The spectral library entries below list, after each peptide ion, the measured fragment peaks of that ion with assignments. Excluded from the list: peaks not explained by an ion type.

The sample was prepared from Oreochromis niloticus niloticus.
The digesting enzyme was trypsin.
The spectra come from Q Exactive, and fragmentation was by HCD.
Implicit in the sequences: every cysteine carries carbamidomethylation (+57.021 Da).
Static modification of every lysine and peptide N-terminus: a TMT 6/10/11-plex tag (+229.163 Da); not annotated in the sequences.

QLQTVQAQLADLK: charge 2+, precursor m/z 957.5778
    101.072=4 <imm(Q)>
    200.104=2 <internal QA>
    230.171=100 <intact tag>
    330.235=19 <a1>
    358.230=50 <b1>
    376.277=37 <y1>
    443.320=7 <a2>
    471.314=26 <b2>
    489.361=67 <y2>
    571.377=4 <a3>
    599.374=23 <b3>
    604.390=12 <y3>
    672.425=2 <a4>
    675.427=17 <y4>
    682.410=5 <b4-H2O>
    700.422=21 <b4>
    771.497=5 <a5>
    781.480=6 <b5-H2O>
    788.510=11 <y5>
    799.490=24 <b5>
    899.549=4 <y6-NH3>
    916.575=9 <y6>
    927.548=16 <b6>
    949.069=12 <parent-NH3++>
    987.604=17 <y7>
    998.586=14 <b7>
    1098.646=4 <y8-NH3>
    1115.665=17 <y8>
    1126.643=12 <b8>
    1214.730=9 <y9>
    1239.733=6 <b9>
    1315.784=9 <y10>
    1425.791=18 <b11>
    1443.834=6 <y11>
    1556.914=7 <y12>
Match confidence: 99%

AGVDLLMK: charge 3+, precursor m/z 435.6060
    104.053=14 <imm(M)>
    230.171=22 <intact tag>
    254.162=1 <y2++>
    273.213=1 <a1>
    301.208=5 <b1>
    358.229=8 <b2>
    359.251=1 <y1-NH3>
    376.277=53 <y1>
    429.303=5 <a3>
    457.298=8 <b3>
    490.290=1 <y2-NH3>
    507.318=63 <y2>
    572.326=100 <b4>
    620.403=8 <y3>
    657.412=4 <a5>
    685.410=29 <b5>
    798.493=2 <b6>
Match confidence: 99%

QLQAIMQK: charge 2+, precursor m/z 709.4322
    101.071=2 <imm(Q)>
    104.053=2 <imm(M)>
    200.103=2 <internal QA>
    230.170=100 <intact tag>
    242.150=4 <internal LQ>
    260.106=1 <internal MQ>
    313.187=7 <internal LQA>
    330.233=27 <a1>
    358.228=63 <b1>
    376.275=32 <y1>
    443.317=7 <a2>
    471.313=24 <b2>
    487.305=3 <y2-NH3>
    504.334=19 <y2>
    571.377=7 <a3>
    582.346=2 <b3-NH3>
    599.371=31 <b3>
    635.374=34 <y3>
    642.414=4 <a4>
    670.408=33 <b4>
    700.422=2 <parent-H2O++>
    700.920=12 <parent-NH3++>
    748.459=16 <y4>
    755.496=4 <a5>
    783.492=25 <b5>
    819.496=17 <y5>
    886.540=1 <a6>
    914.531=10 <b6>
    930.527=6 <y6-NH3>
    947.553=13 <y6>
    1042.588=6 <b7>
    1060.637=16 <y7>
Match confidence: 99%

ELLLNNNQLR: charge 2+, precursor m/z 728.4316
    101.072=8 <imm(Q)>
    102.055=2 <imm(E)>
    112.087=3 <imm(R-NH3)>
    158.093=8 <y1-NH3>
    175.119=43 <y1>
    230.171=100 <intact tag>
    271.177=2 <y2-NH3>
    288.204=2 <y2>
    331.218=7 <a1>
    359.213=21 <b1>
    444.301=2 <a2>
    472.298=12 <b2>
    585.382=19 <b3>
    698.465=11 <b4>
    719.920=10 <parent-NH3++>
    758.390=7 <y6>
    812.507=5 <b5>
    871.471=8 <y7>
    984.560=8 <y8>
    1097.643=11 <y9>
    1168.652=2 <b8>
Match confidence: 99%

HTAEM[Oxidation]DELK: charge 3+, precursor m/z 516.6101
    102.056=19 <imm(E)>
    110.072=3 <imm(H)>
    173.093=3 <internal TA>
    184.119=5 <b1++>
    201.087=3 <internal AE>
    217.082=5 <internal DE-CO>
    225.637=16 <b2-H2O++>
    230.171=67 <intact tag>
    234.642=22 <b2++>
    245.077=8 <internal DE>
    259.075=8 <internal EM[Oxidation]-H2O>
    261.156=11 <b3-H2O++>
    263.070=8 <internal M[Oxidation]D>
    270.161=18 <b3++>
    277.086=4 <internal EM[Oxidation]>
    325.677=4 <b4-H2O++>
    334.682=34 <b4++>
    339.234=7 <a1>
    359.250=3 <y1-NH3>
    367.230=30 <b1>
    374.103=7 <internal EM[Oxidation]D-H2O>
    376.277=100 <y1>
    392.112=5 <internal EM[Oxidation]D>
    399.196=5 <b5-H2O++>
    408.200=10 <b5++>
    440.283=4 <a2>
    450.267=6 <b2-H2O>
    456.709=7 <b6-H2O++>
    465.714=22 <b6++>
    468.278=24 <b2>
    489.361=69 <y2>
    511.320=5 <a3>
    521.305=8 <b3-H2O>
    539.315=27 <b3>
    600.394=16 <y3-H2O>
    618.404=20 <y3>
    640.363=7 <a4>
    650.347=3 <b4-H2O>
    668.359=27 <b4>
    715.420=4 <y4-H2O>
    733.431=23 <y4>
    816.467=5 <y5-CH4SO>
    866.423=4 <b6-CH4SO>
Match confidence: 99%

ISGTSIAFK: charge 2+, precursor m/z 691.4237
    120.081=13 <imm(F)>
    230.170=100 <intact tag>
    315.259=11 <a1>
    343.254=13 <b1>
    376.275=31 <y1>
    430.287=5 <b2>
    487.310=2 <b3>
    523.344=6 <y2>
    588.355=3 <b4>
    594.384=6 <y3>
    657.379=2 <b5-H2O>
    675.388=6 <b5>
    682.425=2 <parent-H2O++>
    770.460=3 <b6-H2O>
    788.470=3 <b6>
    794.499=3 <y5>
    859.509=4 <b7>
    952.573=2 <y7>
    1039.596=7 <y8>
Match confidence: 99%